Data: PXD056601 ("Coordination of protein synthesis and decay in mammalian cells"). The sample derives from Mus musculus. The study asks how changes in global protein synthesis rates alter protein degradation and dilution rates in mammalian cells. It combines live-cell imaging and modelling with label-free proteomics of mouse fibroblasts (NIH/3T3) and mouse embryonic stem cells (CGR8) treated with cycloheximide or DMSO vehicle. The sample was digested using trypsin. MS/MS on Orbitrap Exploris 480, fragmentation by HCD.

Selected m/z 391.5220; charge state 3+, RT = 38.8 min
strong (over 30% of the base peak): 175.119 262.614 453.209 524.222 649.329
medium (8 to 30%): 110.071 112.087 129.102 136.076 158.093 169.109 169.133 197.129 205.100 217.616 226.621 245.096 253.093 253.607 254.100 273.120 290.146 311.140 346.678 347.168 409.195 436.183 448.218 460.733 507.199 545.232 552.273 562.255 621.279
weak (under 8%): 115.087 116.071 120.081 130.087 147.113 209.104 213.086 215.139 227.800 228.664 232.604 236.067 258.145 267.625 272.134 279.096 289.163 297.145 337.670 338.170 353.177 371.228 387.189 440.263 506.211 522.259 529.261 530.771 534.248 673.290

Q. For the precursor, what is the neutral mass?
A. 1171.544 Da, from (m/z − 1.00728) × 3.

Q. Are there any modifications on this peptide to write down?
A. No modifications to list.

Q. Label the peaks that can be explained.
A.
175.119  y1 +R
290.146  y2 +D
453.209  y3 +Y
552.273  y4 +V
649.329  y5 +P
460.733  y7++ +RD
529.261  y8++ +H
353.177  y8+++
253.093  b2 +DH
409.195  b3 +R
205.100  b3++
524.222  b4 +D
262.614  b4++
621.279  b5 +P
311.140  b5++
158.093  y1-NH3
272.134  y2-H2O
273.120  y2-NH3
436.183  y3-NH3
506.211  b4-H2O
507.199  b4-NH3
253.607  b4-H2O++
254.100  b4-NH3++
169.133  int(PV-CO)
197.129  int(PV)
213.086  int(DP)
279.096  int(YD)
110.071  Imm-H
112.087  Imm-R-NH3
136.076  Imm-Y

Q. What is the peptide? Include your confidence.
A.
* DHRDPVYDR [0.90]